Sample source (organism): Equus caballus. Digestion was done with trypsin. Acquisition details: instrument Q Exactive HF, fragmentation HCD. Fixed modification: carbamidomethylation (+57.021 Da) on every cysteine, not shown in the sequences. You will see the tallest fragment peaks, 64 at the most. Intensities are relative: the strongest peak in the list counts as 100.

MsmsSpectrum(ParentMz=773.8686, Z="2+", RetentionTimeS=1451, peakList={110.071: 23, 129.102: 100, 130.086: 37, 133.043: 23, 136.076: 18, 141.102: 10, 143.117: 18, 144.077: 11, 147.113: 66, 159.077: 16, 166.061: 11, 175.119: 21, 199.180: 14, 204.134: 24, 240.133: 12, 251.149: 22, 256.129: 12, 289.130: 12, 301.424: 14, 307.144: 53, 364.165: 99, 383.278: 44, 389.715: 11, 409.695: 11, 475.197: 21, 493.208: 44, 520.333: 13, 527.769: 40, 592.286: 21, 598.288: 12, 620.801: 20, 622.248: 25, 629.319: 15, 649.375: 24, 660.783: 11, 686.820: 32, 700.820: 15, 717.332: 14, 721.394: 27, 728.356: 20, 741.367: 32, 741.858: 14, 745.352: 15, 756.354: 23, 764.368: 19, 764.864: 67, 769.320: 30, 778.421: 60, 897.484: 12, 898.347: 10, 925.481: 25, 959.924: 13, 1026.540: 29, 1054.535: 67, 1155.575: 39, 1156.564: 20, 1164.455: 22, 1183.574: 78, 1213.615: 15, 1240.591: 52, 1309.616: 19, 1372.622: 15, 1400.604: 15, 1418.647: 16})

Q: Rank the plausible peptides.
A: {"ILRHEEFEEGCK": "99%"}

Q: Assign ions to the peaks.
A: 147.113 is y1; 307.144 is y2; 364.165 is y3; 493.208 is y4; 622.248 is y5; 769.320 is y6; 898.347 is y7; 1164.455 is y9; 660.783 is y10²⁺; 717.332 is y11²⁺; 383.278 is b3; 520.333 is b4; 649.375 is b5; 778.421 is b6; 389.715 is b6²⁺; 925.481 is b7; 1054.535 is b8; 527.769 is b8²⁺; 1183.574 is b9; 592.286 is b9²⁺; 1240.591 is b10; 620.801 is b10²⁺; 1400.604 is b11; 700.820 is b11²⁺; 129.102 is y1-H2O; 130.086 is y1-NH3; 475.197 is y4-H2O; 199.180 is a2; 1026.540 is a8; 1155.575 is a9; 1372.622 is a11; 764.864 is precursor-H2O²⁺; 110.071 is imm H; 133.043 is imm C(cam)